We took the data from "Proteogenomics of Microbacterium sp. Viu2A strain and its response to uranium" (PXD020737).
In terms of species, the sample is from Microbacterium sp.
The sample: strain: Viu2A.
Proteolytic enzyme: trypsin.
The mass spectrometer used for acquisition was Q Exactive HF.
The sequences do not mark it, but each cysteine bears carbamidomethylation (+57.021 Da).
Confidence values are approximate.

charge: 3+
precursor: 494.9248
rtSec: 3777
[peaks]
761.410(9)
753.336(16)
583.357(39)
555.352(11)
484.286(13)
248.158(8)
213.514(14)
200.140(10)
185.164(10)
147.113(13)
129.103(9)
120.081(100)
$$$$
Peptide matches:
  IVRDVFNEDFTK, probability 90%
Modifications: none
Mass error: +0.8 ppm
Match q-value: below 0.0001
Precursor neutral mass: 1481.753 Da
Order not fixed by the main ion series: I1-D4, N7-F10
Fragment ions:
- 147.113: y1+
- 248.158: y2+
- 753.336: y6+
- 484.286: b4+
- 583.357: b5+
- 129.103: y1-H2O+
- 185.164: a2+
- 120.081: F immonium